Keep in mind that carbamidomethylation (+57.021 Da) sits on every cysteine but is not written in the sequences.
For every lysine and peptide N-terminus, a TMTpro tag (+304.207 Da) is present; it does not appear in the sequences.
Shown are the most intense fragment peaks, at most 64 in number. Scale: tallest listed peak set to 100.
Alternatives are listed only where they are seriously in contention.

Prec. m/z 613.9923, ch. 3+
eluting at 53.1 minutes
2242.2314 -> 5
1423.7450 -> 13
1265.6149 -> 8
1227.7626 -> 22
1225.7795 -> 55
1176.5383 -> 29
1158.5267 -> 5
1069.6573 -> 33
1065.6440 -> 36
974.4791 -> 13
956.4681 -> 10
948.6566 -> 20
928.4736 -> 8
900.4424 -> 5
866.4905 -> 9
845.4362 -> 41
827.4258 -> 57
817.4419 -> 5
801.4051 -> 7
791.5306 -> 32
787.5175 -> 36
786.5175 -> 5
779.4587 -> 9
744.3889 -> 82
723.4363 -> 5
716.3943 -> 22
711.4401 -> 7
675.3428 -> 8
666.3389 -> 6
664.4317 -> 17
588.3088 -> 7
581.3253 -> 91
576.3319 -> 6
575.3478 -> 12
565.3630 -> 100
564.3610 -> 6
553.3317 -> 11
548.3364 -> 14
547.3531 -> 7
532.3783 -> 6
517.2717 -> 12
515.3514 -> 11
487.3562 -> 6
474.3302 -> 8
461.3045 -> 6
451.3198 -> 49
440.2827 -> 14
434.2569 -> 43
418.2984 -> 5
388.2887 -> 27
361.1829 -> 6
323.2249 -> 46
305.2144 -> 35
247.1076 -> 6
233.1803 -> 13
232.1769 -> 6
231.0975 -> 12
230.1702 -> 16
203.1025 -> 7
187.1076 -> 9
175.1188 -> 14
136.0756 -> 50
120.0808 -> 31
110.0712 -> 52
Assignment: EFYTESDVNK, probability 99%
PTMs: only the fixed ones; Elemental formula: C70[13C]14H128N14[15N]4O27; Calculated mass: 1838.9547 Da; Mass error: +0.2 ppm; Explained intensity: 55%; Backbone bonds with an ion: 9 of 9; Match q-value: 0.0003; Protein: Adenylate cyclase type 2 (Adcy2, P26769); Residues: 897-906; Species: Rattus norvegicus; Neutral mass: 1838.955 Da; Order not shown by the fragments: none
Peaks accounted for:
| m/z | ion |
|---|---|
| 451.3198 | y1 +K |
| 565.3630 | y2 +N |
| 664.4317 | y3 +V |
| 779.4587 | y4 +D |
| 866.4905 | y5 +S |
| 434.2569 | b1 +E |
| 581.3253 | b2 +F |
| 744.3889 | b3 +Y |
| 845.4362 | b4 +T |
| 974.4791 | b5 +E |
| 1176.5383 | b7 +SD |
| 547.3531 | y2-H2O |
| 548.3364 | y2-NH3 |
| 827.4258 | b4-H2O |
| 956.4681 | b5-H2O |
| 1158.5267 | b7-H2O |
| 553.3317 | a2 |
| 716.3943 | a3 |
| 817.4419 | a4 |
| 203.1025 | internal TE-CO |
| 231.0975 | internal TE |
| 120.0808 | Imm-F |
| 136.0756 | Imm-Y |
| 305.2144 | intact tag |

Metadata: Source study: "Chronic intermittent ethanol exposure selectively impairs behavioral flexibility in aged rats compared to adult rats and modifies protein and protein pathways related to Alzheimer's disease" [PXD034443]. Sample from Rattus norvegicus. Sample details: material: hippocampus; time: aged (70 weeks old at start); tmt mix: ethanol gavage and water gavage rats; fraction: 18. The proteins were cleaved with trypsin. Instrument = Q Exactive HF.